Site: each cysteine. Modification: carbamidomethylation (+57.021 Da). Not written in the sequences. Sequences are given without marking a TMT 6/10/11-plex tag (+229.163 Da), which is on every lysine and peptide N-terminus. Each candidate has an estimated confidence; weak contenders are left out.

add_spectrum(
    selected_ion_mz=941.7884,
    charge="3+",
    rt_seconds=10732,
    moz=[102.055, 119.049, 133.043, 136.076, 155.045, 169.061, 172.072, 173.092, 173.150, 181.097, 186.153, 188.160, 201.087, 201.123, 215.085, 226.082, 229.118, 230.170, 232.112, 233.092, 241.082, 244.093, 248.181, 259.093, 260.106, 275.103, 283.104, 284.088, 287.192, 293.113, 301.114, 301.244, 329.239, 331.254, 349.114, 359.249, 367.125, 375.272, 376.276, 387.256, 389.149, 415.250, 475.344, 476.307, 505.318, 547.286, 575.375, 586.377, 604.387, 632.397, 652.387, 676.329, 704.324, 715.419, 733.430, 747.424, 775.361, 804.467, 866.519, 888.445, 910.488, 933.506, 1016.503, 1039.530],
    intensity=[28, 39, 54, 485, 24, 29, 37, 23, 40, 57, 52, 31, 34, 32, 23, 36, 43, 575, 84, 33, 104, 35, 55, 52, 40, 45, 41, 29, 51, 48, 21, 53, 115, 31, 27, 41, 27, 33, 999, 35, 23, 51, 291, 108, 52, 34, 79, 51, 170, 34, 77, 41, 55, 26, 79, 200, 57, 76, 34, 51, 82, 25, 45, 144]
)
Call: VFVGDYEYCVEEGNEAEEVK [99%]
Formula: C119[13C]8H189N25[15N]2O43S; Precursor mass error: +2.5 ppm; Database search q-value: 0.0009; Measured neutral mass: 2822.343 Da
Peak assignments: 376.276 (y1), 230.170 (tag ion), 136.076 (Y immonium), 475.344 (y2), 747.424 (b5), 604.387 (y3), 1039.530 (b7), 329.239 (b1), 476.307 (b2), 241.082 (internal-EE-H2O), 232.112 (internal-CV-CO), 910.488 (b6), 733.430 (y4), 575.375 (b3), 804.467 (y5), 133.043 (C(cam) immonium), 301.244 (a1), 259.093 (internal-EE), 586.377 (y3-H2O), 293.113 (internal-YE), 275.103 (internal-YE-H2O), 229.118 (internal-VE), 283.104 (internal-EGN-H2O), 359.249 (y1-NH3), 260.106 (internal-CV), 172.072 (internal-GN), 226.082 (internal-NE-H2O), 244.093 (internal-NE), 632.397 (b4), 201.087 (internal-EA), 201.123 (internal-VE-CO), 102.055 (E immonium), 715.419 (y4-H2O), 933.506 (y6), 389.149 (internal-CVE), 173.092 (internal-EA-CO), 301.114 (internal-EGN)

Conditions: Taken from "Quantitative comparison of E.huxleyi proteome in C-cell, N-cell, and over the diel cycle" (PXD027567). The sample material stems from Emiliania huxleyi. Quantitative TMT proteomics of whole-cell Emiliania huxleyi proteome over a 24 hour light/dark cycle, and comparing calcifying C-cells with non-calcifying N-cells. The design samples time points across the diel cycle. Enzyme: trypsin. Instrument = Q Exactive HF; fragmentation = HCD.